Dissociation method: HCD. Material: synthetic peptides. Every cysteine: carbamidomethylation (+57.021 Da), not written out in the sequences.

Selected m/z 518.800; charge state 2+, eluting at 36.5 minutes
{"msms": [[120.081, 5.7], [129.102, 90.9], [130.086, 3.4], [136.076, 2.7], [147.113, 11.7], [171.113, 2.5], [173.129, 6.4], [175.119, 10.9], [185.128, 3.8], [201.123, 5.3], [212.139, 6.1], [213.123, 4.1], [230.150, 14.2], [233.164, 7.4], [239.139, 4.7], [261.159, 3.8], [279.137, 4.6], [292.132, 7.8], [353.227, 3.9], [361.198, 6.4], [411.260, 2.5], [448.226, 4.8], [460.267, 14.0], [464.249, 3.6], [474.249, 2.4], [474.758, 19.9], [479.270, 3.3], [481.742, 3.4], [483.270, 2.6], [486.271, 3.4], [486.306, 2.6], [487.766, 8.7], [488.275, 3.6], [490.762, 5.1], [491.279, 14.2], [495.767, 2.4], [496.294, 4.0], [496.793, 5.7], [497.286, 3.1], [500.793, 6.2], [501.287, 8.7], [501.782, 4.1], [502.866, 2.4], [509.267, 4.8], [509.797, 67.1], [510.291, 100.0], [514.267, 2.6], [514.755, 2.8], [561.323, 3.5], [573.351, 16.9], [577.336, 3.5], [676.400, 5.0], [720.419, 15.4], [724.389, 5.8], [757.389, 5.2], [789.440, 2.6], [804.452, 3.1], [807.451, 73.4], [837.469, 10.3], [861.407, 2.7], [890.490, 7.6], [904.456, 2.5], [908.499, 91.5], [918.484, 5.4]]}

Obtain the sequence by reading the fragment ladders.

For precursor m/z 518.800 and charge 2+: neutral mass 1035.585 Da.

y series, read from the C-terminus, beginning at water plus a proton (19.018):
y1 175.119: +156.101 = R
y2 361.198: +186.079 = W
y3 460.267: +99.069 = V
y4 573.351: +113.084 = L/I
y5 720.419: +147.068 = F
y6 807.451: +87.032 = S
y7 908.499: +101.048 = T
Subtracting the last y ion from MH+: 128.09 = K

b ladder, starting at 1.007 for a proton, read from the N-terminus:
b2 230.150: +229.143 = possibly K + T (order not shown)
b4 464.249: +234.099 = possibly A + Y, or F + S, or H + P (order not shown)
b5 577.336: +113.087 = L/I
b6 676.400: +99.064 = V
From the last b ion to the whole peptide (MH+ - H2O): 342.18 = possibly R + W (order not shown)

The peptide that matches is KTSFIVWR, with a calculated mass of 1035.587 Da. These steps cannot tell L from I.

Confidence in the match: near certain, 99%
Annotated peaks:
imm F	120.081
y1	175.119
b2-H2O	212.139
b2-NH3	213.123
b2	230.150
internal-FI-CO	233.164
internal-FI	261.159
y2	361.198
y3	460.267
b4	464.249
precursor-H2O++	509.797
precursor-NH3++	510.291
y4	573.351
b5	577.336
b6	676.400
y5	720.419
y6-H2O	789.440
y6	807.451
y7-H2O	890.490
y7	908.499